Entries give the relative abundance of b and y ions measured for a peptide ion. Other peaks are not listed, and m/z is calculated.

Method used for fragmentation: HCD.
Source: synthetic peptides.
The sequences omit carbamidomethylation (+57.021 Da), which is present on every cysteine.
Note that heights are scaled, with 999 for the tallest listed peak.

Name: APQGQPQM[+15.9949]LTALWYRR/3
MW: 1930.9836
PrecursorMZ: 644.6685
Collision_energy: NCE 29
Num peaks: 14
169.097 134 b2
175.119 61 y1
297.156 49 b3
354.177 73 b4
482.236 146 b5
539.811 37 y8²⁺
613.329 49 y9²⁺
677.358 12 y10²⁺
680.363 24 y4
725.885 962 y11²⁺
789.914 134 y12²⁺
818.425 999 y13²⁺
882.454 573 y14²⁺
930.981 49 y15²⁺

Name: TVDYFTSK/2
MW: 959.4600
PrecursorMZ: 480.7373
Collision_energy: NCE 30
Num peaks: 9
147.113 40 y1
201.123 220 b2
234.145 100 y2
316.150 40 b3
335.193 170 y3
482.261 110 y4
645.324 160 y5
760.351 999 y6
859.420 70 y7

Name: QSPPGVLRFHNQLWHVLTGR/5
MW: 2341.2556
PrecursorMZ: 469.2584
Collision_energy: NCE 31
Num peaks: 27
175.119 110 y1
216.098 40 b2
232.140 50 y2
333.188 390 y3
341.703 260 y6²⁺
373.873 20 b10³⁺
411.888 20 b11³⁺
434.743 170 y7²⁺
446.272 999 y4
454.246 20 y11³⁺
454.574 10 b12³⁺
491.285 50 y8²⁺
545.341 539 y5
555.314 20 y9²⁺
560.307 10 b10²⁺
592.997 70 y14³⁺
612.336 60 y10²⁺
626.020 30 y15³⁺
645.027 280 y16³⁺
677.378 360 y17³⁺
680.865 30 y11²⁺
681.357 40 b12²⁺
682.399 340 y6
723.389 90 b19³⁺
868.479 170 y7
981.563 40 y8
982.547 10 b9

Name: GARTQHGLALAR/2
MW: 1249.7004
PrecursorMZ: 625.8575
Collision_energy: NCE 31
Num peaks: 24
129.066 70 b2
175.119 999 y1
246.156 120 y2
285.167 270 b3
354.680 150 b7²⁺
369.224 80 y7²⁺
386.215 70 b4
411.222 290 b8²⁺
430.277 60 y4
446.741 869 b9²⁺
483.778 130 y9²⁺
503.283 370 b10²⁺
514.273 100 b5
538.802 320 b11²⁺
543.361 90 y5
600.383 340 y6
651.332 110 b6
737.442 270 y7
821.438 130 b8
865.500 220 y8
892.475 140 b9
966.548 310 y9
1005.559 90 b10
1076.596 589 b11

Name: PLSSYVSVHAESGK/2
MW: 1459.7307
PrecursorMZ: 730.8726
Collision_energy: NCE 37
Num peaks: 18
147.113 160 y1
204.134 170 y2
211.144 679 b2
291.166 320 y3
298.176 370 b3
385.208 60 b4
420.209 230 y4
491.246 460 y5
548.271 50 b5
628.305 999 y6
629.309 110 b12²⁺
727.373 200 y7
814.405 609 y8
913.474 400 y9
1076.537 200 y10
1163.569 200 y11
1250.601 420 y12
1363.685 50 y13

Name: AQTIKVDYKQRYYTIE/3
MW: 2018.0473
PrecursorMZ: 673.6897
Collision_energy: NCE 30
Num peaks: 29
148.060 999 y1
200.103 539 b2
261.145 390 y2
301.151 280 b3
362.192 40 y3
414.235 50 b4
550.790 30 y8²⁺
588.325 20 b10²⁺
632.322 240 y9²⁺
641.398 100 b6
666.375 50 b11²⁺
689.836 20 y10²⁺
739.370 60 y11²⁺
747.907 40 b12²⁺
756.425 370 b7
803.417 110 y12²⁺
829.438 170 b13²⁺
844.420 80 y6
859.959 150 y13²⁺
879.962 859 b14²⁺
910.483 300 y14²⁺
919.488 70 b8
936.504 240 b15²⁺
972.479 100 y7
974.512 30 y15²⁺
1100.573 40 y8
1263.637 20 y9
1378.664 30 y10
1477.732 20 y11

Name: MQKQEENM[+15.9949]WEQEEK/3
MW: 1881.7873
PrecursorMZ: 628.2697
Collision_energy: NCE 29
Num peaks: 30
147.113 250 y1
260.106 500 b2
276.155 320 y2
387.676 20 b6²⁺
388.201 60 b3
405.198 130 y3
424.693 60 y6²⁺
444.698 140 b7²⁺
498.211 120 y7²⁺
518.215 120 b8²⁺
533.257 430 y4
555.232 60 y8²⁺
611.255 100 b9²⁺
645.302 110 b5
662.299 739 y5
675.776 20 b10²⁺
684.275 20 y10²⁺
739.806 60 b11²⁺
748.304 50 y11²⁺
774.345 100 b6
804.327 190 b12²⁺
812.351 749 y12²⁺
848.378 999 y6
876.381 250 y13²⁺
888.388 90 b7
995.414 190 y7
1035.423 80 b8
1109.457 70 y8
1238.499 20 y9
1495.601 30 y11

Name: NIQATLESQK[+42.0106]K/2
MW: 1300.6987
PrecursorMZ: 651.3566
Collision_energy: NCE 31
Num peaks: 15
147.113 110 y1
228.134 539 b2
317.218 350 y2
356.193 410 b3
387.721 20 y6²⁺
438.245 20 y7²⁺
445.277 110 y3
528.278 40 b5
532.309 699 y4
537.793 30 y9²⁺
661.352 579 y5
774.436 450 y6
875.483 799 y7
946.520 999 y8
1074.579 709 y9